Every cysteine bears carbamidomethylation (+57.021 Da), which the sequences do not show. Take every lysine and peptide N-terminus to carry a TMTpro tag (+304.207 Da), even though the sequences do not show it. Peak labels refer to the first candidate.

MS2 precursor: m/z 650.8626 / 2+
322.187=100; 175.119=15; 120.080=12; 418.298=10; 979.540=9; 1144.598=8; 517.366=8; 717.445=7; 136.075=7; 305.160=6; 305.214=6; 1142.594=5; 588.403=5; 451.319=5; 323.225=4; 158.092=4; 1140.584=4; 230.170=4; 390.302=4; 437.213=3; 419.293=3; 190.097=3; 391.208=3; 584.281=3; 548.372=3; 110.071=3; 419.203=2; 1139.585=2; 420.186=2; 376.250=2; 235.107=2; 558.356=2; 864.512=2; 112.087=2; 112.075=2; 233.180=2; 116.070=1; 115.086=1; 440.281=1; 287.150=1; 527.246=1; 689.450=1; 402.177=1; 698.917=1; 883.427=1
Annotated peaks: 112.087 (Imm-R-NH3); 120.080 (Imm-F); 158.092 (y1-NH3); 175.119 (y1); 305.160 (y2-NH3); 305.214 (whole tag); 322.187 (y2); 390.302 (a1); 418.298 (b1); 419.203 (y3-H2O); 420.186 (y3-NH3); 437.213 (y3); 517.366 (b2); 584.281 (y4); 588.403 (b3); 689.450 (a4); 717.445 (b4); 864.512 (b5); 883.427 (y7); 979.540 (b6)
Ranking:
#1 LVAEFDFR: near certain, 99%
Mods: only the fixed ones | Theoretical neutral mass: 1299.7148 Da | Matched intensity: 74% | Cleavages seen: 7 of 7 | Organism: Homo sapiens | Measured neutral mass: 1299.711 Da | Stretches of unproven order: none

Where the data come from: Organism(s): Homo sapiens. Protein cleavage by trypsin. The spectra come from Orbitrap Exploris 480, and fragmentation was by HCD.